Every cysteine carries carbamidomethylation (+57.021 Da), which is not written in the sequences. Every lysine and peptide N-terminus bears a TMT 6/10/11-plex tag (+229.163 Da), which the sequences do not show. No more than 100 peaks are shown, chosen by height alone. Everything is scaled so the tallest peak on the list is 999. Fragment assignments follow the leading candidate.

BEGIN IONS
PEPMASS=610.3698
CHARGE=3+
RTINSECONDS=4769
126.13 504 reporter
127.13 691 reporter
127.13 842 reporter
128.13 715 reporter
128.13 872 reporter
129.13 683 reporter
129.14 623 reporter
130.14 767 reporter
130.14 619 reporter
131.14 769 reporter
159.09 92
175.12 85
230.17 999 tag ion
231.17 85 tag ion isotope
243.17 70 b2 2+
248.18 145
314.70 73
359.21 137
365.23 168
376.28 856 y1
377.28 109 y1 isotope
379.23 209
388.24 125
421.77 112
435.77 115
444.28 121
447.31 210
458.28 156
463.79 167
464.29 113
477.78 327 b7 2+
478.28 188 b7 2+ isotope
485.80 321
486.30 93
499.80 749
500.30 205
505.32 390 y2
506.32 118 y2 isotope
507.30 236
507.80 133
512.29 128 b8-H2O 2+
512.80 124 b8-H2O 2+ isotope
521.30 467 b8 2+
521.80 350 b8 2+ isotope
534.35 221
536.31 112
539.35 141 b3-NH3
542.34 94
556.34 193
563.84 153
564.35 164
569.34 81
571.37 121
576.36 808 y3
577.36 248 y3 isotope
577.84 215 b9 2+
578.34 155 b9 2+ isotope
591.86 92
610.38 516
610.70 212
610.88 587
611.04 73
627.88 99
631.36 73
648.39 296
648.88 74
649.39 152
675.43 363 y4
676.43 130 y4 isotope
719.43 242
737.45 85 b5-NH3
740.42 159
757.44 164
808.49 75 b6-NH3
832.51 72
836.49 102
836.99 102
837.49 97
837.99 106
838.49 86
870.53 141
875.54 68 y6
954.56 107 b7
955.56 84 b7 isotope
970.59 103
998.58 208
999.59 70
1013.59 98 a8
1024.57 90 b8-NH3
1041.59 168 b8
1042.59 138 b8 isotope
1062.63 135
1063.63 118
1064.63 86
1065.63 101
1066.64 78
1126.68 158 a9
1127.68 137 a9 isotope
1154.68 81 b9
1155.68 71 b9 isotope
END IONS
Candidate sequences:
- VRAPTAESLVAEK, probability 99%
Mods: only the fixed ones
Share of listed intensity explained: 61%
Bond coverage: 7 of 12
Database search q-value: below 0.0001
From protein: IQ motif and SEC7 domain-containing protein 3 (Iqsec3, Q3TES0)
Protein positions: 353-365
Measured neutral mass: 1828.088 Da

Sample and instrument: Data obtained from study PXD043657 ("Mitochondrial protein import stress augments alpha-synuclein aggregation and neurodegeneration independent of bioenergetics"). The sample was taken from Mus musculus. The enzyme used for digestion was trypsin. The data come from Orbitrap Fusion Lumos.